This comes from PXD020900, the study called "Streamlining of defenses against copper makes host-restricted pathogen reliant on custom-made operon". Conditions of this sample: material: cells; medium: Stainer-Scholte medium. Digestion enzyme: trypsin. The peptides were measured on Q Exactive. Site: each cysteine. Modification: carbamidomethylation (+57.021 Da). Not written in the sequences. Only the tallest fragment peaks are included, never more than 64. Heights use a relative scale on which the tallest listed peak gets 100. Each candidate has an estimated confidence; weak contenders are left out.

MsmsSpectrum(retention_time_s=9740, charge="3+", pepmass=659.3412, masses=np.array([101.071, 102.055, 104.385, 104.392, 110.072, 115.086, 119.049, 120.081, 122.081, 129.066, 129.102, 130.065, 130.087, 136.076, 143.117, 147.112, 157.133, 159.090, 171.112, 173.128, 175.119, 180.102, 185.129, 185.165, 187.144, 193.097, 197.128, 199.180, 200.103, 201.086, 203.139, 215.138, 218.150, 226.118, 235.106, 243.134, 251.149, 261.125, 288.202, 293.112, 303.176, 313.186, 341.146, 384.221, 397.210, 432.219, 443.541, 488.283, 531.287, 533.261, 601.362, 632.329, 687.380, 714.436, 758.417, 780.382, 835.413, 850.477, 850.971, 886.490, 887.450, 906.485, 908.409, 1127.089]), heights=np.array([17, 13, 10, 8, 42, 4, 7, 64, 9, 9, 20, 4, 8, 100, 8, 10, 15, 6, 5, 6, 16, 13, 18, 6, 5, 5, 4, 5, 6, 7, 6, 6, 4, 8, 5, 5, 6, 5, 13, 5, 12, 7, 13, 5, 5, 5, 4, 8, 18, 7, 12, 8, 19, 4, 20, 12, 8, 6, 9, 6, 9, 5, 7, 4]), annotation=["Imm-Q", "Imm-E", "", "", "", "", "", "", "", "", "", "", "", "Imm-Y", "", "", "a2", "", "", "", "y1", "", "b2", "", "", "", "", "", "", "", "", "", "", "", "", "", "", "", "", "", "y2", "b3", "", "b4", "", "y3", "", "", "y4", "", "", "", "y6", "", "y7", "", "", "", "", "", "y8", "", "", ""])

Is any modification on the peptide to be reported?
No, none to report.

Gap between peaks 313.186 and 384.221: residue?
Spacing 71.035 -> alanine (A), residue mass 71.037.

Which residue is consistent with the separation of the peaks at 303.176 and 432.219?
Between the peaks lies a gap of 129.043, matching glutamate (E), for which the residue mass is 129.043.

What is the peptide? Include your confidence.
LAQALTVNDYEAGVVEQR
Confidence: 99%

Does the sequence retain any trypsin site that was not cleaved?
Missed cleavages: none.

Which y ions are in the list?
y1, y2, y3, y4, y6, y7 and y8.

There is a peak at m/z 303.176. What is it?
What appears at m/z 303.176 is y2, namely the last 2 residues (QR), charge 1+.